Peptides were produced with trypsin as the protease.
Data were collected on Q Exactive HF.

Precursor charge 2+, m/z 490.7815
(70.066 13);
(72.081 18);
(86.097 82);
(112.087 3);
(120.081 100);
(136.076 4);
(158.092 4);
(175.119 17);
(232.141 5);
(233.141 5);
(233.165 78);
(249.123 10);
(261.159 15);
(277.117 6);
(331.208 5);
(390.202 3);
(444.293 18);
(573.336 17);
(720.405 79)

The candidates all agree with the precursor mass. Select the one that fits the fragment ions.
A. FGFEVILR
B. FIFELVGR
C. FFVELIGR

Option B, FIFELVGR. Matching b and y ions: 1 for A, 7 for B and 2 for C.

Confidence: 99%
Labelled peaks:
- imm F, 120.081
- imm L/I, 86.097
- y(6), 720.405
- a(2), 233.165
- y(4), 444.293
- imm V, 72.081
- y(5), 573.336
- y(1), 175.119
- b(2), 261.159
- internal FE-CO, 249.123
- internal FE, 277.117
- y(3), 331.208
- y(2), 232.141
- y(1)-NH3, 158.092
- internal IFE, 390.202
- imm R-NH3, 112.087